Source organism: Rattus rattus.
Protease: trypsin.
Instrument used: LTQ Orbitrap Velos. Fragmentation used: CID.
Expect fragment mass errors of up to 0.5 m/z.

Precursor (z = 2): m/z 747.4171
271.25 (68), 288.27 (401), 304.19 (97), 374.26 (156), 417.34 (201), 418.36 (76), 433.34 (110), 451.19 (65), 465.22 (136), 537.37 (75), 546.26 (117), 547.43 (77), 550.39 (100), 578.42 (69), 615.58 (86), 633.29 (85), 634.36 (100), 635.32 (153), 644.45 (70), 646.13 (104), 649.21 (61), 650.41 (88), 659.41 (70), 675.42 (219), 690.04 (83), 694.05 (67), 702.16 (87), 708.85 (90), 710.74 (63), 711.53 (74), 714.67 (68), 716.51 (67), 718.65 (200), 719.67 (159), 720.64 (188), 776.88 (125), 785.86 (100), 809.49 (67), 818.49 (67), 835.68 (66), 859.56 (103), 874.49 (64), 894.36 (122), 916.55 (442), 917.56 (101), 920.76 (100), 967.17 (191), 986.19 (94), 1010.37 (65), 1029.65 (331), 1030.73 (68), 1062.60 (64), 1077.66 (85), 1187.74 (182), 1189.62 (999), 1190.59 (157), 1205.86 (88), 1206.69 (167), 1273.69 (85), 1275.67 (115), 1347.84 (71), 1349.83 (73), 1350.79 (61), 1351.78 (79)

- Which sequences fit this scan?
  [+304.2054]-C[+57.0215]LGISLEELR [99%]

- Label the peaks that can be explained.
    271.25 y2-NH3
  288.27 y2
  417.34 y3
  418.36 y3 isotope
  465.22 b1
  546.26 y4
  550.39 a2
  578.42 b2
  635.32 b3
  659.41 y5
  818.49 b5-NH3
  835.68 b5
  859.56 y7
  916.55 y8
  917.56 y8 isotope
  1029.65 y9
  1030.73 y9 isotope
  1077.66 b7
  1206.69 b8

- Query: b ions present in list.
  b1, b2, b3, b5, b7 and b8.

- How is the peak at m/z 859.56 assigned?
  The ion y7 gives the peak at m/z 859.56; it corresponds to the last 7 residues (ISLEELR), charge 1+.